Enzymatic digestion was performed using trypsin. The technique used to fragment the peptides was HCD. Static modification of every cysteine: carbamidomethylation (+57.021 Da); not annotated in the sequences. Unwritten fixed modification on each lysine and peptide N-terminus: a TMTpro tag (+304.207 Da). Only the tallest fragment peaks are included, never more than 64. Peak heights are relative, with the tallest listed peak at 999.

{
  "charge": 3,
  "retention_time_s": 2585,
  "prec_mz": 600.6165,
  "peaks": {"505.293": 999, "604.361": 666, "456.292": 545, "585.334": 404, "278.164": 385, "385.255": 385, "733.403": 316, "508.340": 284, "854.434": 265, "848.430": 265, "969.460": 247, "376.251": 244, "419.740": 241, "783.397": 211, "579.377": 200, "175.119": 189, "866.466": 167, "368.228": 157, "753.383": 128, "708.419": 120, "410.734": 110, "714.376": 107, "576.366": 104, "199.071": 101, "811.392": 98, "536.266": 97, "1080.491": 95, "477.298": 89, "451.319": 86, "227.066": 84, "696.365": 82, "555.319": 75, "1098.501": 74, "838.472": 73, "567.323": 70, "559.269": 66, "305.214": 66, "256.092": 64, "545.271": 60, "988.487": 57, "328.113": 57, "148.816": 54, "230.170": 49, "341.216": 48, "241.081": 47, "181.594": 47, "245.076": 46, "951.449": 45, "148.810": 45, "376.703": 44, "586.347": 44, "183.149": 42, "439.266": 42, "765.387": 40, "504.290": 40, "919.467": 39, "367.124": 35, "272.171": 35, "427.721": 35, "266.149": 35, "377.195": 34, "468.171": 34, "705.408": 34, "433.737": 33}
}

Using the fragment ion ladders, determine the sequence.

The uncharged mass of the precursor at m/z 600.6165 (3+) is 1798.828 Da.

y-ion ladder, read starting at the C-terminus, from H2O plus a proton (19.018):
y1 175.119: +156.101 = R
y3 385.255: +210.136 = perhaps L/I + P (order unknown)
y4 456.292: +71.037 = A
y5 585.334: +129.042 = E
y6 714.376: +129.042 = E
From the last y ion to the intact peptide (MH+): 1085.46 = unidentified residues

The b series is read from the N-terminus and starts from a proton (1.007):
b1 376.251: +375.244 = A with the terminal +304.21
b2 505.293: +129.042 = E
b3 604.361: +99.068 = V
b4 733.403: +129.042 = E
b5 848.430: +115.027 = D
b6 919.467: +71.037 = A

Between the cleavages of b 919.467 and y 714.376, by the precursor mass: 167.00 = S(+79.97)

Partial sequence: AEVEDAS[Phospho]EEA{210.136}R.

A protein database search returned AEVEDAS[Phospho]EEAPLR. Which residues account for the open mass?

PL weighs 210.137, for the gap of 210.136.
Total: 1798.831 Da calculated, 1798.828 Da from the precursor.

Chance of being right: 0.99
Marked peaks: y(1) = 175.119, int ED-H2O = 227.066, int ED = 245.076, cleaved tag = 305.214, y(3)-NH3 = 368.228, b(1) = 376.251, y(3) = 385.255, y(8)-H3PO4++ = 427.721, y(4)-NH3 = 439.266, y(4) = 456.292, a(2) = 477.298, b(2) = 505.293, y(5)-H2O = 567.323, a(3) = 576.366, y(5) = 585.334, b(3)-H2O = 586.347, b(3) = 604.361, y(6)-H2O = 696.365, a(4) = 705.408, y(6) = 714.376, b(4) = 733.403, y(7)-H3PO4 = 783.397, b(5) = 848.430, y(8)-H3PO4 = 854.434, b(6) = 919.467, y(9)-H3PO4 = 969.460, b(7)-H3PO4 = 988.487, y(10)-H3PO4 = 1098.501